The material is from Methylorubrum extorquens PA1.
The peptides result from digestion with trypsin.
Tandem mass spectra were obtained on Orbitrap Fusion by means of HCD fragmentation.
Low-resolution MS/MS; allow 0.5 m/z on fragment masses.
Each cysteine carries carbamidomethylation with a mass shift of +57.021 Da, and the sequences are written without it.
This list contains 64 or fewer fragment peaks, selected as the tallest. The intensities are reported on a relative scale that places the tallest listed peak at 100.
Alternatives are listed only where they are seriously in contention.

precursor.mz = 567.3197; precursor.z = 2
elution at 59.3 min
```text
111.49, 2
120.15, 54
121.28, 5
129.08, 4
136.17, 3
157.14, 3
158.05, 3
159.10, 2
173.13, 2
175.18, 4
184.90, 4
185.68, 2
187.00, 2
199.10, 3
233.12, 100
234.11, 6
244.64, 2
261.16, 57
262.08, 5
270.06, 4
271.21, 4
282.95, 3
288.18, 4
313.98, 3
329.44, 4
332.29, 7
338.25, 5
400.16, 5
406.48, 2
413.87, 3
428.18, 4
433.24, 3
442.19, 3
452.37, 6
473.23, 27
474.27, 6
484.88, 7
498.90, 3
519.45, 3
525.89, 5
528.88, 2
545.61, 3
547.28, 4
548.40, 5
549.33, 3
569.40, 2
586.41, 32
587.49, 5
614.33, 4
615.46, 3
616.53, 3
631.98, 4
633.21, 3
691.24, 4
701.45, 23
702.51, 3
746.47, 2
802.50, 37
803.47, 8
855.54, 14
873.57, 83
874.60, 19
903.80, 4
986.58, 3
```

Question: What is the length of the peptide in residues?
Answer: It has 10 residues.

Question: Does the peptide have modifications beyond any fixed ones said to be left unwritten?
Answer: Nope.

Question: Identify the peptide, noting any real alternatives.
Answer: FLATDIGQIR
Reliability: almost certain

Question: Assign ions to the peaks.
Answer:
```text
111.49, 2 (?)
120.15, 54 (?)
121.28, 5 (?)
129.08, 4 (?)
136.17, 3 (?)
157.14, 3 (y1-H2O+)
158.05, 3 (?)
159.10, 2 (?)
173.13, 2 (?)
175.18, 4 (y1+)
184.90, 4 (?)
185.68, 2 (?)
187.00, 2 (?)
199.10, 3 (?)
233.12, 100 (a2+)
234.11, 6 (?)
244.64, 2 (?)
261.16, 57 (b2+)
262.08, 5 (?)
270.06, 4 (?)
271.21, 4 (?)
282.95, 3 (?)
288.18, 4 (y2+)
313.98, 3 (?)
329.44, 4 (?)
332.29, 7 (b3+)
338.25, 5 (?)
400.16, 5 (?)
406.48, 2 (?)
413.87, 3 (?)
428.18, 4 (?)
433.24, 3 (b4+)
442.19, 3 (?)
452.37, 6 (?)
473.23, 27 (y4+)
474.27, 6 (y4+ isotope)
484.88, 7 (?)
498.90, 3 (?)
519.45, 3 (?)
525.89, 5 (?)
528.88, 2 (?)
545.61, 3 (?)
547.28, 4 (?)
548.40, 5 (b5+)
549.33, 3 (?)
569.40, 2 (y5-NH3+)
586.41, 32 (y5+)
587.49, 5 (y5+ isotope)
614.33, 4 (?)
615.46, 3 (?)
616.53, 3 (?)
631.98, 4 (?)
633.21, 3 (?)
691.24, 4 (?)
701.45, 23 (y6+)
702.51, 3 (y6+ isotope)
746.47, 2 (?)
802.50, 37 (y7+)
803.47, 8 (y7+ isotope)
855.54, 14 (y8-H2O+)
873.57, 83 (y8+)
874.60, 19 (y8+ isotope)
903.80, 4 (?)
986.58, 3 (y9+)
```

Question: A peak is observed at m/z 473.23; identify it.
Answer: The signal at m/z 473.23 is annotated y4+: the last 4 residues (GQIR), charge 1+.

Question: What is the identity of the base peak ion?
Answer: m/z: 233.12 | Ion: a2+ | Description: the first 2 residues (FL), charge 1+, minus CO